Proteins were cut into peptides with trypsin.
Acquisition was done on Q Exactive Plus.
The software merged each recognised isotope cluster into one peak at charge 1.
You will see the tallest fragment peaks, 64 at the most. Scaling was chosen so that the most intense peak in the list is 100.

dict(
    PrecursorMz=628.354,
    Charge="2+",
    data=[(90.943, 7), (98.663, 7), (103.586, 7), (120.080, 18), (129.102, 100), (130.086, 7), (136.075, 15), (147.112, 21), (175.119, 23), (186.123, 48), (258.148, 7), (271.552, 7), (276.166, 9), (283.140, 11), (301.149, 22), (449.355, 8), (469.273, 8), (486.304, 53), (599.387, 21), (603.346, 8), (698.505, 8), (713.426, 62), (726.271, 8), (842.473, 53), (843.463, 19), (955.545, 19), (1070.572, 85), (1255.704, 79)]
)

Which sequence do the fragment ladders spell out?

Precursor: m/z 628.354; charge: 2+; neutral mass: 1254.693 Da.

y series from the C-terminal end, starting value H2O + H+ (19.018):
y1 175.119: +156.101 = R
y2 276.166: +101.047 = T
y4 486.304: +210.138 = a gap that fits L/I + P (order open)
y5 599.387: +113.083 = L/I
y6 713.426: +114.039 = N
y7 842.473: +129.047 = E
y8 955.545: +113.072 = L/I
y9 1070.572: +115.027 = D
From the last y ion to the intact peptide (MH+): 185.13 = a gap that fits G + K (order open)

b ladder (N-terminus first), start = proton (1.007):
b2 186.123: +185.116 = a gap that fits G + K (order open)
b3 301.149: +115.026 = D

Putting the steps together: (185.116 Da)DLENL(210.138 Da)TR. This is not a full sequence. Each L may be isoleucine.

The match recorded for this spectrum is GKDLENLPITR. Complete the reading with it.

The gap of 185.116 is GK, calculated 185.116.
The gap of 210.138 is PI, calculated 210.137.
The whole peptide comes to 1254.693 Da, against 1254.693 measured.

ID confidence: secure
Peak identities:
| m/z | ion |
|---|---|
| 175.119 | y1 |
| 186.123 | b2 |
| 276.166 | y2 |
| 283.140 | b3-H2O |
| 301.149 | b3 |
| 469.273 | y4-NH3 |
| 486.304 | y4 |
| 599.387 | y5 |
| 713.426 | y6 |
| 842.473 | y7 |
| 955.545 | y8 |
| 1070.572 | y9 |
| 1255.704 | prec |